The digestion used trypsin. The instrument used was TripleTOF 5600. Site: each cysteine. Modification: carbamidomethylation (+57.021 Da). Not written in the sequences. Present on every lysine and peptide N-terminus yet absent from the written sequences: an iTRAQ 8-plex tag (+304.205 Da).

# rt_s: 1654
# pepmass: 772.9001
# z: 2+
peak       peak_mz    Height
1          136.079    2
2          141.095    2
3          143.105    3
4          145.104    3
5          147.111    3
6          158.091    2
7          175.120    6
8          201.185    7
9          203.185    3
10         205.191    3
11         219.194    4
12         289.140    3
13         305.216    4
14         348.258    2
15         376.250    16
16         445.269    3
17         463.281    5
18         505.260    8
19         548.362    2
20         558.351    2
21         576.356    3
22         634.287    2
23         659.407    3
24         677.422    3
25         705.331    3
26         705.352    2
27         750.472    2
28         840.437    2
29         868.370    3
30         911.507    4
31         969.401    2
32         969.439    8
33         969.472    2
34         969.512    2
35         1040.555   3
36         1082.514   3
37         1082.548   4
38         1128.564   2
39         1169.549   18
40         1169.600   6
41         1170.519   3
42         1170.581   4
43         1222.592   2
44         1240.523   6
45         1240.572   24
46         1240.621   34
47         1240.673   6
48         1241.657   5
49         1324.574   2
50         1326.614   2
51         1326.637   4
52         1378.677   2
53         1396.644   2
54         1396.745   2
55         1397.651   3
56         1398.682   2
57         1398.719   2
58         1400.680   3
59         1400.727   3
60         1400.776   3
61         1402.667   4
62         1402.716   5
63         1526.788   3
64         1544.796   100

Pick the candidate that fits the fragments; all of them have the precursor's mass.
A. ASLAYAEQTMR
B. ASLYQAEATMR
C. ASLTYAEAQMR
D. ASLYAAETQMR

The answer is C.

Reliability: 99%
Peak annotations: imm. Y = 136.079, y1-NH3+ = 158.091, y1+ = 175.120, a1+ = 348.258, b1+ = 376.250, b2-H2O+ = 445.269, b2+ = 463.281, y4+ = 505.260, a3+ = 548.362, b3-H2O+ = 558.351, b3+ = 576.356, y5+ = 634.287, b4-H2O+ = 659.407, b4+ = 677.422, y6+ = 705.331, b6+ = 911.507, y8+ = 969.439, b7+ = 1040.555, y9+ = 1082.514, y10+ = 1169.549, prec+ = 1544.796